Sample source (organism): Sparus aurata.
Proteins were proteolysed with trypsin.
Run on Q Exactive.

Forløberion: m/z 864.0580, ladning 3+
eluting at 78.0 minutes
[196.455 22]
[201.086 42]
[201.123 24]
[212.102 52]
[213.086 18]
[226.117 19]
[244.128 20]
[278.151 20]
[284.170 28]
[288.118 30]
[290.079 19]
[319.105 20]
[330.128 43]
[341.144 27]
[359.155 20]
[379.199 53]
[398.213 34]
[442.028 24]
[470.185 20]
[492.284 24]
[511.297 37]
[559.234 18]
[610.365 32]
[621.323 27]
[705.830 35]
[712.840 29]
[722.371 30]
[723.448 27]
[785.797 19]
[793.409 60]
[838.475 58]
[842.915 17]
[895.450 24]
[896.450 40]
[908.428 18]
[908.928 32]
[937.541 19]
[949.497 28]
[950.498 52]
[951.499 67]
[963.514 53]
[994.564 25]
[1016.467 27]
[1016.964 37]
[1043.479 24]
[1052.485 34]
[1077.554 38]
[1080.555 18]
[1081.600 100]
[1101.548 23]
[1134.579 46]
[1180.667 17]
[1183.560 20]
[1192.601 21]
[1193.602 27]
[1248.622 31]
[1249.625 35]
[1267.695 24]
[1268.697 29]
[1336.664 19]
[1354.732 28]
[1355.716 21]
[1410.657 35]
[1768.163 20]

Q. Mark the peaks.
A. 284.170 y2+; 398.213 y3+; 511.297 y4+; 610.365 y5+; 723.448 y6+; 838.475 y7+; 937.541 y8+; 994.564 y9+; 1081.600 y10+; 1180.667 y11+; 1267.695 y12+; 1354.732 y13+; 908.428 y17++; 1016.467 y19++; 359.155 b4+; 559.234 b6+; 1043.479 y20-NH3++; 212.102 b3-H2O+; 341.144 b4-H2O+; 470.185 b5-H2O+; 226.117 VSG-H2O internal; 244.128 VSG internal; 288.118 SAE internal; 330.128 AEE internal; 908.928 y17++ iso1; 1016.964 y19++ iso1; 1268.697 y12+ iso1

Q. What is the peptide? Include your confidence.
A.
  ASAEEASEGC(cam)EDSSVSGVDIVLNHK - 0.99

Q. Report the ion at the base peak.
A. That's y10+ at m/z 1081.600, in other words the last 10 residues (SGVDIVLNHK), charge 1+.

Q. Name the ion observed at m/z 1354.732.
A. At m/z 1354.732 the ion is y13+, which denotes the last 13 residues (SSVSGVDIVLNHK), charge 1+.

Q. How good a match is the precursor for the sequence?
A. The calculated m/z equals 864.0573; accordingly, the error equals +0.8 ppm.